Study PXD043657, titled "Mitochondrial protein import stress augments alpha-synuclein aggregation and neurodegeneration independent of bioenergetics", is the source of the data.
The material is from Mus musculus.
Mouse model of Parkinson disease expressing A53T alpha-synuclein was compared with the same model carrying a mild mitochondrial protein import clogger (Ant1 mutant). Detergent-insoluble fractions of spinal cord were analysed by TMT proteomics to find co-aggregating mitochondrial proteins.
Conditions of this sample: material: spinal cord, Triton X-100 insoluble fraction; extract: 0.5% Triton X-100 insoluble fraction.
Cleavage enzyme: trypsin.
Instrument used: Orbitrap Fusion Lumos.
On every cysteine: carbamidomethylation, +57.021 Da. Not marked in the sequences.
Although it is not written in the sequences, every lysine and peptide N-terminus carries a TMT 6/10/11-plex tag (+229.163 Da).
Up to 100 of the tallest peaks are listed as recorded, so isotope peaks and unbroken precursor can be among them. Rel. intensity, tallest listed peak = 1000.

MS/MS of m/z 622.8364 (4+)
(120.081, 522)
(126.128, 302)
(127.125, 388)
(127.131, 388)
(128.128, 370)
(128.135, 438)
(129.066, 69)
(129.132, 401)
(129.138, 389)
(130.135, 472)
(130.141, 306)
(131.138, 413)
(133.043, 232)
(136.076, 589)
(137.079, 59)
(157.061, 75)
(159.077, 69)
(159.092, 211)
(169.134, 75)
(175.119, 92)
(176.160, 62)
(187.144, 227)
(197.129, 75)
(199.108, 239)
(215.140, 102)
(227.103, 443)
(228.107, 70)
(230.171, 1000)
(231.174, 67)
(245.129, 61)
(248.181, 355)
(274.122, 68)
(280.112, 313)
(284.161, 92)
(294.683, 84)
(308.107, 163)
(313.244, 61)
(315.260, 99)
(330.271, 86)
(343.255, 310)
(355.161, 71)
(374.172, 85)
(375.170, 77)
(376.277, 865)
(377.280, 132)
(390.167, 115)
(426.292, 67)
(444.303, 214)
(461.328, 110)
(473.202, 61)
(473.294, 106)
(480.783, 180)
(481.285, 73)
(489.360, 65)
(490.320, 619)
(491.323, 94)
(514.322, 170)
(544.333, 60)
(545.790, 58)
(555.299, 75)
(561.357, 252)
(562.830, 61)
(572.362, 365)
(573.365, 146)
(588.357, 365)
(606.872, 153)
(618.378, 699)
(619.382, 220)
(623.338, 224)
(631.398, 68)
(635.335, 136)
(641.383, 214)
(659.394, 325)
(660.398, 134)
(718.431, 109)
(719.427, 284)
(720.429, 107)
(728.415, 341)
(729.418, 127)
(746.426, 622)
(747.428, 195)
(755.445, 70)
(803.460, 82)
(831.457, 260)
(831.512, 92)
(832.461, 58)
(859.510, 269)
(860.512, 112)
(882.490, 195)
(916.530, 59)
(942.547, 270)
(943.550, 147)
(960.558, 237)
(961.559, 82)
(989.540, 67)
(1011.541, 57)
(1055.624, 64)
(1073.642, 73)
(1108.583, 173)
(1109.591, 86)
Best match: ITQSSLTICFPEYTGANK
Certainty: 99%
Theoretical neutral mass: 2487.3085 Da | Precursor mass error: +3.2 ppm | Share of listed intensity explained: 83% | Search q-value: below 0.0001 | Protein's organism: Mus musculus
Labelled peaks: 230.171: intact tag; 376.277: y1; 618.378: y4; 746.426: b5; 490.320: y2; 136.076: Y immonium; 120.081: F immonium; 130.135: reporter ion; 227.103: int. PE; 128.135: reporter ion; 131.138: reporter ion; 129.132: reporter ion; 129.138: reporter ion; 127.125: reporter ion; 127.131: reporter ion; 128.128: reporter ion; 572.362: b3; 728.415: b5-H2O; 659.394: b4; 280.112: int. CF-CO; 343.255: b1; 130.141: reporter ion; 126.128: reporter ion; 719.427: y5; 942.547: b7-H2O; 859.510: b6; 561.357: y3; 199.108: int. PE-CO; 960.558: b7; 133.043: C(cam) immonium; 187.144: int. LT-CO; 619.382: y4 13C; 444.303: b2; 641.383: b4-H2O; 747.428: b5 13C; 882.490: y6; 1108.583: y8; 308.107: int. CF; 943.550: b7-H2O 13C; 573.365: b3 13C; 660.398: b4 13C; 377.280: y1 13C; 729.418: b5-H2O 13C; 390.167: int. PEY; 860.512: b6 13C; 718.431: a5; 720.429: y5 13C; 473.294: y2-NH3; 215.140: int. LT; 315.260: a1; 491.323: y2 13C; 831.512: a6; 1109.591: y8 13C; 374.172: int. FPE; 961.559: b7 13C; 375.170: int. TIC; 197.129: int. LT-H2O; 1073.642: b8; 228.107: int. PE 13C; 159.077: int. TG; 129.066: int. GA; 631.398: a4; 274.122: int. IC; 231.174: intact tag 13C; 426.292: b2-H2O; 1055.624: b8-H2O; 245.129: int. FP; 544.333: y3-NH3; 137.079: Y immonium 13C; 545.790: y8-H2O++; 1011.541: y7